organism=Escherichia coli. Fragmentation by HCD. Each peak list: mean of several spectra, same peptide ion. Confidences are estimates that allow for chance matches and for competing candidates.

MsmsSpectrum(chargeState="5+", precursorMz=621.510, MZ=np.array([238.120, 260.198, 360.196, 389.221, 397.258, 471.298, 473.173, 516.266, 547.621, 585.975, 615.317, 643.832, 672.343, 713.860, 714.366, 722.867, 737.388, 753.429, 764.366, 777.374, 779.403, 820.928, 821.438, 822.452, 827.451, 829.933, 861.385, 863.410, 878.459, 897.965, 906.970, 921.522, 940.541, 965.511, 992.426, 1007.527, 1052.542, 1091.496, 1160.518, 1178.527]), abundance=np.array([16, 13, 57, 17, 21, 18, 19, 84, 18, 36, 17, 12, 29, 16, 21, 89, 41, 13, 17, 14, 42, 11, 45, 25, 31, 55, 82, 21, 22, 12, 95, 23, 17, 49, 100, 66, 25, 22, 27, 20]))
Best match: KPYPEMDMVSIGPTITGPHSPDEQVHIK
Certainty: firm, 99%
Other contenders: none in contention
Formula: C137H215N35O43S2; Calculated monoisotopic mass: 3102.5154 Da; Backbone bonds with an ion: 18 of 27; Residues whose order the peaks leave open: K1-Y3, P4-E5, M6-D7, P18-H19, P21-D22, E23-V25, I27-K28
Fragment ions:
  260.198 y2
  389.221 b3
  397.258 y3
  473.173 internal PEMD
  585.975 y16^3
  615.317 b5
  643.832 y11^2
  672.343 y12^2
  713.860 y13-18^2
  714.366 y13-18^2 M+1
  722.867 y13^2
  753.429 y6
  779.403 y14^2
  820.928 y15-18^2
  829.933 y15^2
  861.385 b7
  878.459 y16^2
  897.965 y17-18^2
  906.970 y17^2
  965.511 y8
  992.426 b8
  1052.542 y9
  1091.496 b9
  1160.518 b10-18
  1178.527 b10